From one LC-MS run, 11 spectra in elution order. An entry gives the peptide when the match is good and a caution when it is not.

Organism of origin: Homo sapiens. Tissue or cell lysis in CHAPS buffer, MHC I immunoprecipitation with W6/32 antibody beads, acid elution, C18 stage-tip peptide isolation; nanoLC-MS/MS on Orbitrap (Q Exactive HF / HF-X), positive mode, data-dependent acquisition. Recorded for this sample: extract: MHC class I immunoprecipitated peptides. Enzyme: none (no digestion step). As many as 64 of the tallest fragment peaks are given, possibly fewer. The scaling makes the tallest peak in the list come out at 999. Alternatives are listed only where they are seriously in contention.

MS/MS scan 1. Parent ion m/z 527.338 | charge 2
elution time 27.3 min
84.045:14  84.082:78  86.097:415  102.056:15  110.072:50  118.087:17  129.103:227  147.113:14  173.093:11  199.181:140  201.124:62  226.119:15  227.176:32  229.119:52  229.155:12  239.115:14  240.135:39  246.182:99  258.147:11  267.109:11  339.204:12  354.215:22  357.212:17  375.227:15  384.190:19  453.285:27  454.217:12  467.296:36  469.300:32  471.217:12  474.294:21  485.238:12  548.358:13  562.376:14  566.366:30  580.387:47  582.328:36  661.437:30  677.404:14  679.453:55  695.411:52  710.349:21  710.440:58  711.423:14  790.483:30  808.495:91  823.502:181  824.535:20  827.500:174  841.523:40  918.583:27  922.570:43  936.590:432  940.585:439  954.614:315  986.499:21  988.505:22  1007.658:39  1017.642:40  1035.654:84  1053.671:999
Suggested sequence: LPVQKLEKV
ID confidence: good, 90%
Mods: none
Cleavages seen: 5 of 8
Protein match: Protein SLX4IP (SLX4IP, Q5VYV7)
Organism: Homo sapiens
Measured neutral mass: 1052.661 Da
Explained peaks: 84.045 (imm E-H2O); 84.082 (imm K-NH3); 86.097 (imm L/I); 102.056 (imm E); 118.087 (y1); 229.155 (y2-NH3); 246.182 (y2); 357.212 (y3-H2O); 375.227 (y3); 453.285 (int(PVQK)); 548.358 (b5-H2O); 566.366 (b5); 661.437 (b6-H2O); 679.453 (b6); 695.411 (int(PVQKLE)); 790.483 (b7-H2O); 808.495 (b7); 918.583 (b8-H2O); 922.570 (y8-H2O); 936.590 (b8); 940.585 (y8); 1053.671 (precursor)

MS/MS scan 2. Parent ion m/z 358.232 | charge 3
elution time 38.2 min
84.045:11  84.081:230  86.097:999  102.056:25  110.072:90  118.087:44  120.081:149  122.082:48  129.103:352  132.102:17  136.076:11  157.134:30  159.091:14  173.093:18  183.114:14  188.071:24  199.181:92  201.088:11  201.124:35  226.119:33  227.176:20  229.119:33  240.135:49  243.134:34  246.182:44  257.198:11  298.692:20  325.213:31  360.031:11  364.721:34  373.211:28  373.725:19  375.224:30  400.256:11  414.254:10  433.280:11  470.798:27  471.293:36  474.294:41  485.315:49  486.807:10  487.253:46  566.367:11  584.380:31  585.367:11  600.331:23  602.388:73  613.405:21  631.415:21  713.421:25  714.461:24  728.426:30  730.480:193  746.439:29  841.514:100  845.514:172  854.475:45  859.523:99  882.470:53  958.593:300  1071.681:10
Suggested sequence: none found
Measured neutral mass: 1071.674 Da

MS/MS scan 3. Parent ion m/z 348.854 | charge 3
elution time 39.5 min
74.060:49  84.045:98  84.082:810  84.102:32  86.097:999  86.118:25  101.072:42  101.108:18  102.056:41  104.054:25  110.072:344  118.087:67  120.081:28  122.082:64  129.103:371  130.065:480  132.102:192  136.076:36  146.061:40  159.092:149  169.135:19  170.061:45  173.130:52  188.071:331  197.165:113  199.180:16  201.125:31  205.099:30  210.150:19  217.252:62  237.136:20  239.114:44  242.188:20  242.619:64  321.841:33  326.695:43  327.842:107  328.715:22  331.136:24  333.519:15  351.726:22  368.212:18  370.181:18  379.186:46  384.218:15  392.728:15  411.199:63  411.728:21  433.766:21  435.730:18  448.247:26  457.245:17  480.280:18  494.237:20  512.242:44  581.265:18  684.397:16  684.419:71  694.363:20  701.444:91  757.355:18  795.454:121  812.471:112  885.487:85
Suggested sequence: no reliable match
Measured neutral mass: 1043.540 Da

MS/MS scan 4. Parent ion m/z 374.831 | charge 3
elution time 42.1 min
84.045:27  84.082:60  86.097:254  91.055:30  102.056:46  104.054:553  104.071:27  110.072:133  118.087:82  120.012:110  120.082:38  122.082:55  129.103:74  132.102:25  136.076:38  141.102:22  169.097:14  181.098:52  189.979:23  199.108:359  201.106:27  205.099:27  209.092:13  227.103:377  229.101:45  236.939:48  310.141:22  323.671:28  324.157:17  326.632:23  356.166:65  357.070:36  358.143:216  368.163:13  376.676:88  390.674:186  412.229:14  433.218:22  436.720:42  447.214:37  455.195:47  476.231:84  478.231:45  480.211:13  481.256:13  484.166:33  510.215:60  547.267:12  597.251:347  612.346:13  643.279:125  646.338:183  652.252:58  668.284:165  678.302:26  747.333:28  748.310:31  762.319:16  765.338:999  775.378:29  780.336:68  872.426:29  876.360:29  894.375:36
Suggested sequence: no reliable match
Measured neutral mass: 1121.471 Da

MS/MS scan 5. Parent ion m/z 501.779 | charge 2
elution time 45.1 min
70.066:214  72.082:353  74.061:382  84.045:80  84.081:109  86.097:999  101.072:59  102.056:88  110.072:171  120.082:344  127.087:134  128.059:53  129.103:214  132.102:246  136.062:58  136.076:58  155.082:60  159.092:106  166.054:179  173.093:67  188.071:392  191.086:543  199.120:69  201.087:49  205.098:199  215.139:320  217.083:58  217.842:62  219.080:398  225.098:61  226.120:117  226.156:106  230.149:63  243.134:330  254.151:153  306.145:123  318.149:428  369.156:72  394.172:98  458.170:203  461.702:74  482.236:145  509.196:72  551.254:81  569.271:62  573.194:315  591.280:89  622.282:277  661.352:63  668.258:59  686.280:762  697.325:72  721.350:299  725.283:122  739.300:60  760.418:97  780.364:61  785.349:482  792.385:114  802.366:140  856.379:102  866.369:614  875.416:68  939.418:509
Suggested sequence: not identified
Measured neutral mass: 1001.543 Da

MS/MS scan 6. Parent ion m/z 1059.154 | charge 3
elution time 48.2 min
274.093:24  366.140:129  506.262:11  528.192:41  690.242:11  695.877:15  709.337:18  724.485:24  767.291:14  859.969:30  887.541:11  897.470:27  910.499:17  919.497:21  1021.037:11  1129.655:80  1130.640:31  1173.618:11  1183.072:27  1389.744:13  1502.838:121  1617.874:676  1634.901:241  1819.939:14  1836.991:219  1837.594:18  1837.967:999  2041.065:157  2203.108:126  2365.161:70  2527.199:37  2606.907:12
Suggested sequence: unknown
Measured neutral mass: 3174.440 Da

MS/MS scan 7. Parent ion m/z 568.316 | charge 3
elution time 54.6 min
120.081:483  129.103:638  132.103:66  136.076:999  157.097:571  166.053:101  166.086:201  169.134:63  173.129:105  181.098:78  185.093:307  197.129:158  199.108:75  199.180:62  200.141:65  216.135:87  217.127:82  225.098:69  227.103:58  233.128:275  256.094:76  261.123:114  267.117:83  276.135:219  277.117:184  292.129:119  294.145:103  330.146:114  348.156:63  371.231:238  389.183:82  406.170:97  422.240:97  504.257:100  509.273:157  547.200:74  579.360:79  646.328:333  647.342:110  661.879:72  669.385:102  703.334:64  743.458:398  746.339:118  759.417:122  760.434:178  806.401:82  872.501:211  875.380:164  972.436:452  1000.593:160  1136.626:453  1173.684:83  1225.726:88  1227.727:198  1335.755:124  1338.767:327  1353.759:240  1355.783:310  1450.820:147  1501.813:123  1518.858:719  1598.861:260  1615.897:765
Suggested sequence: SPYQNIKILHSKQF
ID confidence: firm, 99%
Mods: none
Cleavages seen: 12 of 13
Protein match: Spermine synthase (SMS, P52788)
Organism: Homo sapiens
Measured neutral mass: 1701.926 Da
Explained peaks: 120.081 (imm F); 136.076 (imm Y); 157.097 (a2); 166.086 (y1); 185.093 (b2); 216.135 (int(SK)); 225.098 (int(HS)); 233.128 (int(PY-CO)); 261.123 (int(PY)); 276.135 (y2-H2O); 277.117 (y2-NH3); 292.129 (int(YQ)); 294.145 (y2); 330.146 (b3-H2O); 348.156 (b3); 389.183 (int(PYQ)); 406.170 (int(YQN)); 422.240 (y3); 509.273 (y4); 646.328 (y5); 669.385 (y11-H2O²⁺); 759.417 (y6); 872.501 (y7); 1000.593 (y8); 1227.727 (y10); 1338.767 (y11-NH3); 1355.783 (y11); 1501.813 (y12-NH3); 1518.858 (y12); 1598.861 (y13-NH3); 1615.897 (y13)

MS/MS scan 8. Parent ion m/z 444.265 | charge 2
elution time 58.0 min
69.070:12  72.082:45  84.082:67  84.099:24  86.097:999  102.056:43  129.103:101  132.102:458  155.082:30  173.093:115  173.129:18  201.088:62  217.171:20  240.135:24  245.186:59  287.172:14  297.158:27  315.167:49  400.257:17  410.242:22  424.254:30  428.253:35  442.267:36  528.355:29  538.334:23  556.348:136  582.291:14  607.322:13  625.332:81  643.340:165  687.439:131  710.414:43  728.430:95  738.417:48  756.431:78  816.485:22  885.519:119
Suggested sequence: AEKVSQLL
ID confidence: speculative, 35%
Next best: AEKVTNLL [speculative, 30%]; AEKLGGSLI [speculative, 15%]
More than one peptide fits the precursor and some of the fragments.
Measured neutral mass: 886.515 Da
Explained peaks for the first candidate: 72.082 (imm V); 84.082 (imm K-NH3); 86.097 (imm L/I); 102.056 (imm E); 132.102 (y1); 173.093 (a2); 201.088 (b2); 245.186 (y2); 297.158 (int(VSQ-H2O)); 315.167 (int(VSQ)); 400.257 (a4); 410.242 (b4-H2O); 428.253 (b4); 442.267 (y4-H2O); 625.332 (b6-H2O); 643.340 (b6); 687.439 (y6); 728.430 (a7); 738.417 (b7-H2O); 756.431 (b7); 816.485 (y7)

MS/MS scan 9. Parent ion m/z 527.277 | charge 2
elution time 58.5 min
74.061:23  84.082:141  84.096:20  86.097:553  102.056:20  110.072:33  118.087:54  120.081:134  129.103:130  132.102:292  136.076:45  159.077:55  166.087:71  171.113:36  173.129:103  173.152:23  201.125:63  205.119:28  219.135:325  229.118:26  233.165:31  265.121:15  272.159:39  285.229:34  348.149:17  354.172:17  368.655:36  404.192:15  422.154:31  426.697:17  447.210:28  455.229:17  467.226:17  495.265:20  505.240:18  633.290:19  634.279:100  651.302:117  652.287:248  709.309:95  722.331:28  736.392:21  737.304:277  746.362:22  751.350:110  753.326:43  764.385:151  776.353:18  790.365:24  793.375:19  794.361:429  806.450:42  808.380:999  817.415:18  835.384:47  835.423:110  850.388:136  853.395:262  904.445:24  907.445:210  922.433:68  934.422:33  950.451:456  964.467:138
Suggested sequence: KTYEEIASL
ID confidence: good, 95%
Mods: none
Cleavages seen: 4 of 8
Protein match: Sorting nexin-9 (SNX9, Q9Y5X1)
Organism: Homo sapiens
Measured neutral mass: 1052.539 Da
Explained peaks: 74.061 (imm T); 84.082 (imm K-NH3); 86.097 (imm L/I); 102.056 (imm E); 132.102 (y1); 136.076 (imm Y); 201.125 (y2-H2O); 219.135 (y2); 272.159 (y3-H2O); 422.154 (int(YEE)); 633.290 (b5-H2O); 634.279 (b5-NH3); 651.302 (b5); 736.392 (a6); 764.385 (b6); 817.415 (b7-H2O); 835.423 (b7); 904.445 (b8-H2O); 907.445 (y8-H2O)

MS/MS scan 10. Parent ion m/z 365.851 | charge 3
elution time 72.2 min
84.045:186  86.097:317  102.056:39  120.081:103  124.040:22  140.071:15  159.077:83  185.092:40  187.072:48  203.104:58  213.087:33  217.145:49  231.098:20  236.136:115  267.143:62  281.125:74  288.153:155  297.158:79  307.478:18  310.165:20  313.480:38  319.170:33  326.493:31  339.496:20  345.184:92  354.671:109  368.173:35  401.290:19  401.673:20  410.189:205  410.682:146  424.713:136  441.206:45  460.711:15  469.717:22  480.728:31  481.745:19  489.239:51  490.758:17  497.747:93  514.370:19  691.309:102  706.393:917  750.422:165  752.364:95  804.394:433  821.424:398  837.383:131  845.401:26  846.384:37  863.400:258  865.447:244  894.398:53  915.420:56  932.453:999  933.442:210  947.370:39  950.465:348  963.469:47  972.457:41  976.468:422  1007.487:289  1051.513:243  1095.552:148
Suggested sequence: not identified
Measured neutral mass: 1094.531 Da

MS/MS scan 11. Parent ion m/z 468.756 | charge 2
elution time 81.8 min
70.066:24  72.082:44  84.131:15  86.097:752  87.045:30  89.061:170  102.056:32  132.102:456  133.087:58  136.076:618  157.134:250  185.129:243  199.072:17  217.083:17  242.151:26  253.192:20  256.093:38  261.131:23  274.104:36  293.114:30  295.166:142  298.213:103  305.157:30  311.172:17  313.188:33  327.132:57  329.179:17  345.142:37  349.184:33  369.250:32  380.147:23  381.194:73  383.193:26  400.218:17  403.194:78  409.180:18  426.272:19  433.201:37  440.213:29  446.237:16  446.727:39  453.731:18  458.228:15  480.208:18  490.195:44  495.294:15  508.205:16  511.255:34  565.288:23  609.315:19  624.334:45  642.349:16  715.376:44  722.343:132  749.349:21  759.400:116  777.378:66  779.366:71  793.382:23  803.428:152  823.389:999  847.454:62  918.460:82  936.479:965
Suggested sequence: ALLAGSEYL
ID confidence: good, 95%
Mods: none
Cleavages seen: 6 of 8
Protein match: Eukaryotic translation initiation factor 3 subunit D (EIF3D, O15371)
Organism: Homo sapiens
Measured neutral mass: 935.497 Da
Explained peaks: 86.097 (imm L/I); 102.056 (imm E); 132.102 (y1); 136.076 (imm Y); 157.134 (a2); 185.129 (b2); 199.072 (int(SE-H2O)); 217.083 (int(SE)); 242.151 (int(LAG)); 256.093 (int(GSE-H2O)); 274.104 (int(GSE)); 293.114 (int(EY)); 295.166 (y2); 298.213 (b3); 345.142 (int(AGSE)); 369.250 (b4); 380.147 (int(SEY)); 426.272 (b5); 495.294 (b6-H2O); 624.334 (b7-H2O); 642.349 (b7); 847.454 (y8-H2O)